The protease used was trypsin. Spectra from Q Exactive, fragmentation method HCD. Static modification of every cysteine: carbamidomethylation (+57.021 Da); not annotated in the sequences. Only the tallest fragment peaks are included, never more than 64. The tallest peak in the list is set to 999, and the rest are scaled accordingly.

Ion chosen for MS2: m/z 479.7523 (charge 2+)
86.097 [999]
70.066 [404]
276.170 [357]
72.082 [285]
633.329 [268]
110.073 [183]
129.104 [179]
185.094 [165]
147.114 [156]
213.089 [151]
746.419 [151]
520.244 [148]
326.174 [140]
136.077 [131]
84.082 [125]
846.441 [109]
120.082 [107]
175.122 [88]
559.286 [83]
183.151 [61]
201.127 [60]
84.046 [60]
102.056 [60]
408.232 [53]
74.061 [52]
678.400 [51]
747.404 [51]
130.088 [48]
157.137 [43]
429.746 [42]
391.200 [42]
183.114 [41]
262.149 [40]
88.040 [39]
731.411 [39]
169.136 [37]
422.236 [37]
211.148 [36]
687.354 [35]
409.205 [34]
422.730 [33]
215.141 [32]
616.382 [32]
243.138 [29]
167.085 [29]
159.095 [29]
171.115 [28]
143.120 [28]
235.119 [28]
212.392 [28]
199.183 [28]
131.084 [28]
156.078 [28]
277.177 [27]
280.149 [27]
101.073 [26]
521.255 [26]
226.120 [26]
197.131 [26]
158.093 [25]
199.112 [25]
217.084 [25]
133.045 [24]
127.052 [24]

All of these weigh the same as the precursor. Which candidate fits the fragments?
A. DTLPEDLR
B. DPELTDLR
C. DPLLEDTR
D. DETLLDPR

Answer: C (DPLLEDTR). Totals of matched b and y ions: 3 for A, 4 for B, 9 for C and 2 for D.

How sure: near certain, 99%
Identified fragments:
ion	m/z
imm L/I	86.097
imm P	70.066
y2+	276.170
y5+	633.329
a2+	185.094
b2+	213.089
y6+	746.419
y4+	520.244
b3+	326.174
y1+	175.122
int. PL-CO	183.151
imm E-H2O	84.046
imm E	102.056
imm T	74.061
y3+	391.200
a1+	88.040
y7++	422.236
int. PL	211.148
int. LE-CO	215.141
int. LE	243.138
y1-NH3+	158.093
int. DT	217.084